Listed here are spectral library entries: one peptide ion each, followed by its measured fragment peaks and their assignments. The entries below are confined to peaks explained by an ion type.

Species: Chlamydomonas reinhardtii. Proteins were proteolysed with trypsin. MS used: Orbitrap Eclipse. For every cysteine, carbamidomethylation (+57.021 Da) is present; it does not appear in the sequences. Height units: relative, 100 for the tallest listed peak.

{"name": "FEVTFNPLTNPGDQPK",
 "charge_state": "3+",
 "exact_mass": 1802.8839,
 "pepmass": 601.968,
 "mz": [244.165, 249.123, 270.109, 277.119, 294.181, 312.192, 321.166, 354.213, 355.197, 372.224, 376.187, 398.167, 476.249, 477.235, 641.326, 720.335, 738.346, 755.368, 764.391, 856.415, 1066.552],
 "height": [31, 86, 8, 87, 12, 17, 24, 20, 9, 9, 15, 15, 8, 16, 100, 9, 38, 51, 11, 65, 10],
 "label": ["y2", "a2", "internal PGD", "b2", "internal PLT-H2O", "internal PLT", "y6^2+", "y3-H2O", "y3-NH3", "y3", "b3", "internal PGDQ", "y9-H2O^2+", "b4", "y6", "b6-H2O", "b6", "y7", "y14^2+", "y8", "y10"]}
Posterior probability: 99%